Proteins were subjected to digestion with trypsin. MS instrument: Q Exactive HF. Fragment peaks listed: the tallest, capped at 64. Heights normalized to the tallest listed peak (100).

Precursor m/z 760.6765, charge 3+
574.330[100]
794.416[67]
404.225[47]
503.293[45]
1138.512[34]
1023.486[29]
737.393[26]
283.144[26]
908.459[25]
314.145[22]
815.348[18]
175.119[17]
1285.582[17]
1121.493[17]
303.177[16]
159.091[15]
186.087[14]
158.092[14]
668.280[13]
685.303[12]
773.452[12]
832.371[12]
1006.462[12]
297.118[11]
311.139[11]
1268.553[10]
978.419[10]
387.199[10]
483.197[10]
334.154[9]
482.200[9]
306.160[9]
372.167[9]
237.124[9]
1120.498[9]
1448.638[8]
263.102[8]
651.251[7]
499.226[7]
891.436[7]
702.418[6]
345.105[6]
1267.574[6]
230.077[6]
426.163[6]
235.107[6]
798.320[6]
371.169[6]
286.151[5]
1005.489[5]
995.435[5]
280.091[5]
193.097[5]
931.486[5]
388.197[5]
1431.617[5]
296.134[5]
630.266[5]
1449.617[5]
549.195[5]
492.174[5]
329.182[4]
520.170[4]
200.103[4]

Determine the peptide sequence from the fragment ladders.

For the precursor at m/z 760.6765 in charge state 3+, the neutral mass is 2279.008 Da.

y-ion ladder, read starting at the C-terminus, from H2O plus a proton (19.018):
y1 175.119: +156.101 = R
y(n) 303.177: +128.058 = a gap that fits Q, or A + G (order open)
y(n) 404.225: +101.048 = T
y(n) 503.293: +99.068 = V
y(n) 574.330: +71.037 = A
y(n) 737.393: +163.063 = Y
y(n) 794.416: +57.023 = G
y(n) 908.459: +114.043 = N
y(n) 1023.486: +115.027 = possibly D
y(n) 1138.512: +115.026 = D
y(n) 1285.582: +147.070 = F
y(n) 1448.638: +163.056 = Y
Subtract the last y ion from the whole peptide (MH+): 831.38 = a gap that this step does not resolve

b-ion series, N-terminus onward, starting at 1.007 (a proton):
b2 186.087: +185.080 = a gap that fits A + N, or G + Q (order open)
b3 314.145: +128.058 = Q
b4 371.169: +57.024 = G
b5 499.226: +128.057 = Q
b6 685.303: +186.077 = W
b7 832.371: +147.068 = F
b8 995.435: +163.064 = Y

Combined: [185.080 Da]QGQWFYFD[115.027 Da]NGYAVT[128.058 Da]R. These steps give only the mass of each gap.

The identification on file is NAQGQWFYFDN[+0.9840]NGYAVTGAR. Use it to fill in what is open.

NA weighs 185.080, for the gap of 185.080.
N[+0.9840] weighs 115.027, for the gap of 115.027.
GA weighs 128.059, for the gap of 128.058.
The peptide's calculated mass is 2279.003 Da.

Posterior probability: 90%
Not ruled out: NAQGQWFYFDNN[+0.9840]GYAVTGAR, probability 10%
Assigned peaks (first sequence): 574.330 y6, 794.416 y8, 404.225 y4, 503.293 y5, 1138.512 y11, 1023.486 y10, 737.393 y7, 283.144 int. FY-CO, 908.459 y9, 314.145 b3, 815.348 b7-NH3, 175.119 y1, 1285.582 y12, 1121.493 y11-NH3, 303.177 y3, 159.091 W immonium, 186.087 b2, 158.092 a2, 668.280 b6-NH3, 685.303 b6, 832.371 b7, 1006.462 y10-NH3, 297.118 b3-NH3, 311.139 int. FY, 1268.553 y12-NH3, 978.419 b8-NH3, 387.199 y4-NH3, 334.154 int. WF, 482.200 b5-NH3, 306.160 int. WF-CO, 372.167 int. GQW, 1120.498 y11-H2O, 1448.638 y13, 263.102 int. FD, 499.226 b5, 891.436 y9-NH3, 345.105 int. DN[+0.9840]N, 1267.574 y12-H2O, 230.077 int. N[+0.9840]N, 426.163 int. YFD, 235.107 int. YA, 371.169 b4, 286.151 a3, 995.435 b8, 1431.617 y13-NH3, 296.134 b3-H2O, 492.174 int. FDN[+0.9840]N, 329.182 int. AVTG, 200.103 int. AQ